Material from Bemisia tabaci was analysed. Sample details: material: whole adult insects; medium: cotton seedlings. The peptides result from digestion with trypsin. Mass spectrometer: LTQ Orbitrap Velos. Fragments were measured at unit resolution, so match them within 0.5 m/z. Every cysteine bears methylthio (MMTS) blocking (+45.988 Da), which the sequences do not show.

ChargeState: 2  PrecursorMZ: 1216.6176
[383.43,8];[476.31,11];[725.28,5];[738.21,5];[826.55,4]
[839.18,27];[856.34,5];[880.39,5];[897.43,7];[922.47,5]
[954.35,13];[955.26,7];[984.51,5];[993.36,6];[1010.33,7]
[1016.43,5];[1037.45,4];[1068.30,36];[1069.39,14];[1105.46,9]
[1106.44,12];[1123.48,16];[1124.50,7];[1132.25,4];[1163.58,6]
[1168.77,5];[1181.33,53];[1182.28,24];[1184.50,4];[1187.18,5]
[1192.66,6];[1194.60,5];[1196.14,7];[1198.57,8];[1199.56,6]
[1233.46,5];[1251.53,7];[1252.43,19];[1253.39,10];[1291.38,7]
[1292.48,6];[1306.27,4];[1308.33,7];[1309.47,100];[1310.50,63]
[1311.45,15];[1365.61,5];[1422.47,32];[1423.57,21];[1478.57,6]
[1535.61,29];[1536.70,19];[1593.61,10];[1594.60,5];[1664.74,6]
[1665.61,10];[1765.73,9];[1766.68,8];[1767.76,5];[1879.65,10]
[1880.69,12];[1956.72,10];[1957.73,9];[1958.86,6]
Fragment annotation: y4 (476.31), y6 (738.21), y7 (839.18), y8 (954.35), y9 (1068.30), y10 (1181.33), y11 (1252.43), y12 (1309.47), y13 (1422.47), y14 (1535.61), y15 (1664.74), y16 (1765.73), y17 (1879.65), b9 (897.43), b10 (1010.33), b11 (1123.48), b13 (1251.53), b15 (1478.57), b16 (1593.61), b19 (1956.72), y12-H2O (1291.38), y19-H2O 2+ (1016.43), b9-NH3 (880.39), b10-NH3 (993.36), b11-H2O (1105.46), b11-NH3 (1106.44), b13-H2O (1233.46), y8 13C (955.26), y9 13C (1069.39), b11 13C (1124.50), y10 13C (1182.28), y11 13C (1253.39), y12 13C (1310.50), y13 13C (1423.57), y14 13C (1536.70), b16 13C (1594.60), y16 13C (1766.68), y17 13C (1880.69), b19 13C (1957.73)
Sequence: APVN(deam)GLNTELLGALNDTFDSLEK (confidence 65%) or APVNGLN(deam)TELLGALNDTFDSLEK (confidence 25%)
Protein match: Enoyl-CoA delta isomerase 1, mitochondrial (BEMITA_LOCUS7082, A0A9P0AA67)
Protein positions: 46-68
Taxon: Bemisia tabaci
Neutral mass: 2431.221 Da